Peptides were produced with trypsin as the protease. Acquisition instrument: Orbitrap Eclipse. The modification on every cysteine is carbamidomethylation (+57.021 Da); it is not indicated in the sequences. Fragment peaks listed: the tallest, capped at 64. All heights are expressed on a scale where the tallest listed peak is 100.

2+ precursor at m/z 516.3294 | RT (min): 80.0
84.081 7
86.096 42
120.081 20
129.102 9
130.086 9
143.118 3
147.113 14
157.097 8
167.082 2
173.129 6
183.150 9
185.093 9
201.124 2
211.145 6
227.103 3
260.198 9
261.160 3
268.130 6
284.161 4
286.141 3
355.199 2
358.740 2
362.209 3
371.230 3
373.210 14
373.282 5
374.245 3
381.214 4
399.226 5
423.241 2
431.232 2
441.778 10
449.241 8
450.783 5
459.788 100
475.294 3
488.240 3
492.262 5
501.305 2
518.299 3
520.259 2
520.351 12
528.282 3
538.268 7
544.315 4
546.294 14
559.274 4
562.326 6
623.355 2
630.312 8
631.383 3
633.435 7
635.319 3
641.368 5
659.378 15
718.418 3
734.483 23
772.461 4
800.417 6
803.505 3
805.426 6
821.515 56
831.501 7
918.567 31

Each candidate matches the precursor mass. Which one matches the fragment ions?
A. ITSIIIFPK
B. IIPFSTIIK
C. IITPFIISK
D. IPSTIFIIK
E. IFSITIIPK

D fits best.

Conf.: confident, 99%
Peak labels: K-NH3 immonium = 84.081, L/I immonium = 86.096, F immonium = 120.081, y1-H2O = 129.102, y1-NH3 = 130.086, y1 = 147.113, internal-PS-CO = 157.097, internal-PS-H2O = 167.082, a2 = 183.150, internal-PS = 185.093, b2 = 211.145, y2 = 260.198, internal-IF = 261.160, internal-PST-H2O = 268.130, internal-PST = 286.141, y6-H2O++ = 358.740, internal-TIF = 362.209, a4 = 371.230, y3 = 373.282, internal-IFI = 374.245, b4-H2O = 381.214, b4 = 399.226, internal-STIF = 449.241, y8-H2O++ = 450.783, y8++ = 459.788, internal-TIFI = 475.294, y4 = 520.351, internal-PSTIF = 546.294, a6 = 631.383, y5 = 633.435, b6-H2O = 641.368, b6 = 659.378, y6 = 734.483, b7 = 772.461, y7-H2O = 803.505, y7 = 821.515, y8 = 918.567